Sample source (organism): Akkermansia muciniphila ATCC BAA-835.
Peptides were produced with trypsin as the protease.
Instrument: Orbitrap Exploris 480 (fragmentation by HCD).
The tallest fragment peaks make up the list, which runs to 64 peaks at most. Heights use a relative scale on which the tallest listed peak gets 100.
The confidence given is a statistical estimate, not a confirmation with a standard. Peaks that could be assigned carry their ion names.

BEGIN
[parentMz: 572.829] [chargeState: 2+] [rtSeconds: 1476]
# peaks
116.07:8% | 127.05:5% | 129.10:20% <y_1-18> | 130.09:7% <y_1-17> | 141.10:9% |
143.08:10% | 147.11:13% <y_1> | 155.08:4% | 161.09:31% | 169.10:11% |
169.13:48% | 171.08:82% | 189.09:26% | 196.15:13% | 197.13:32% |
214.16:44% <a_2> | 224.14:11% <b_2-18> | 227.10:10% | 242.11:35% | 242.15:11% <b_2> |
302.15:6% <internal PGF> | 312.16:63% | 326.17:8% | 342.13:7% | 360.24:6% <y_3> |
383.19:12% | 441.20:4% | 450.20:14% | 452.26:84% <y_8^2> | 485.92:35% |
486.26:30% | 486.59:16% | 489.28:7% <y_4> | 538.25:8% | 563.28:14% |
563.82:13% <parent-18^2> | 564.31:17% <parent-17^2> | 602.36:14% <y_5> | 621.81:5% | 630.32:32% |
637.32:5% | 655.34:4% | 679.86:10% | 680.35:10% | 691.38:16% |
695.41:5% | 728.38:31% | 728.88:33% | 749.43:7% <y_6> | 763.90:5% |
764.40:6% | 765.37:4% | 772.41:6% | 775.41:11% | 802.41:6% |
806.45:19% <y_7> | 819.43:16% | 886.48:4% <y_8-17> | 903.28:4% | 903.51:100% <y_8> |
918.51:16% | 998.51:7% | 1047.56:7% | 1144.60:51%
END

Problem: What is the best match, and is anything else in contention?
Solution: {"QLPGFLEGRK": "99%"}
Likely interfering peptide: TSAPVDPEVQKLCAEK/3 at m/z 572.30, with b_2 at 189.09; y_4 at 450.20; y_5 at 563.28; y_6 at 691.38; y_7 at 819.43; y_8 at 918.51; y_9 at 1047.56; y_10 at 1144.60